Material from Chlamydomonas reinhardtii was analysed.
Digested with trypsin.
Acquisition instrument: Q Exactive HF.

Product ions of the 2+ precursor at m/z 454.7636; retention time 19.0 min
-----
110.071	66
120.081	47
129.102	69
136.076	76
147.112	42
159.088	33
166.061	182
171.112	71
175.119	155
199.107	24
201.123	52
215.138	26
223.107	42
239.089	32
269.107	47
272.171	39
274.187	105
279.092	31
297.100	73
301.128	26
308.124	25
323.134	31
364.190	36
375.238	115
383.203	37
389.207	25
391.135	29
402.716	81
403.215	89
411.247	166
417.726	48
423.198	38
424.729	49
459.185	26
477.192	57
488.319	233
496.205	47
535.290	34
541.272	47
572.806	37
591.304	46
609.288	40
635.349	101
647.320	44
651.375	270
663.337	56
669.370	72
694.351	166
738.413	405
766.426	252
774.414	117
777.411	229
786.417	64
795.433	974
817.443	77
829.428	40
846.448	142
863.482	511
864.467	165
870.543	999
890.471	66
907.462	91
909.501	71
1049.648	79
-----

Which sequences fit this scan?
  LGSYLVTR (98%)

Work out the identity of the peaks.
175.12 -> y1 +R; 375.24 -> y3 +VT; 488.32 -> y4 +L; 651.38 -> y5 +Y; 738.41 -> y6 +S; 795.43 -> y7 +G; 171.11 -> b2 +LG; 308.12 -> internal GSY; 136.08 -> imm(Y)

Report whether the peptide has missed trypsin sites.
No, none.

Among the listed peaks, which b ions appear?
b2.